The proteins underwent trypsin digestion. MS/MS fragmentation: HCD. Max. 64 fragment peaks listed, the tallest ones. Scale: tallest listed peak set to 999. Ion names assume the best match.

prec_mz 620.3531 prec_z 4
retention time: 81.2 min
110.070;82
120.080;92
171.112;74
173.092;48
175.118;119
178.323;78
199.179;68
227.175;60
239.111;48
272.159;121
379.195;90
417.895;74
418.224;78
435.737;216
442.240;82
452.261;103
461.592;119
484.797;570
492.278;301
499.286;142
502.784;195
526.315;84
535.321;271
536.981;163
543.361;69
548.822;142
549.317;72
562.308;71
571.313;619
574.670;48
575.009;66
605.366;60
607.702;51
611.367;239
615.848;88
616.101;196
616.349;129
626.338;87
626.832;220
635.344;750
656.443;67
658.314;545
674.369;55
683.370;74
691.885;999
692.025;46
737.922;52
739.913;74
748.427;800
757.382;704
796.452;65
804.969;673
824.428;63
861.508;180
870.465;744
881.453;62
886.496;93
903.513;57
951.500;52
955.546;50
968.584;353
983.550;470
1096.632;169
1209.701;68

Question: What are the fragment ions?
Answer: 110.07 is immonium H | 120.08 is b2-NH3^2+ | 171.11 is int VA | 173.09 is int TA | 175.12 is y1 | 199.18 is int LL-CO | 227.18 is int LL | 239.11 is int HT | 379.20 is b7^2+ | 435.74 is b8^2+ | 442.24 is b4 | 452.26 is y8^2+ | 461.59 is y12^3+ | 492.28 is b9^2+ | 499.29 is y13^3+ | 502.78 is y9^2+ | 536.98 is y14^3+ | 548.82 is b10^2+ | 562.31 is y10-H2O^2+ | 571.31 is y10^2+ | 605.37 is b11^2+ | 607.70 is y16^3+ | 615.85 is parent-H2O^4+ | 616.10 is parent-NH3^4+ | 616.35 is parent-NH3^4+ M+1 | 626.34 is y11-H2O^2+ | 626.83 is y11-NH3^2+ | 635.34 is y11^2+ | 658.31 is b6 | 683.37 is y12-NH3^2+ | 691.89 is y12^2+ | 737.92 is b13^2+ | 739.91 is y13-NH3^2+ | 748.43 is y13^2+ | 757.38 is b7 | 796.45 is y14-NH3^2+ | 804.97 is y14^2+ | 861.51 is y15^2+ | 870.47 is b8 | 903.51 is y8 | 983.55 is b9 | 1096.63 is b10

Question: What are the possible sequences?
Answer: {"RVADTDVLLLLQHTPVFTAGRR": "very strong, 99%"}

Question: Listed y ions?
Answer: y1, y8, y9, y10, y11, y12, y13, y14, y15 and y16.

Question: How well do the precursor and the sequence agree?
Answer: Theory gives m/z 620.3539; the error is then -1.4 ppm.

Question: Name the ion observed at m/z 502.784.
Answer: m/z: 502.784 | Ion: y9^2+ | Description: the last 9 residues (TPVFTAGRR), charge 2+

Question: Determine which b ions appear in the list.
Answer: b4, b6, b7, b8, b9, b10, b11 and b13.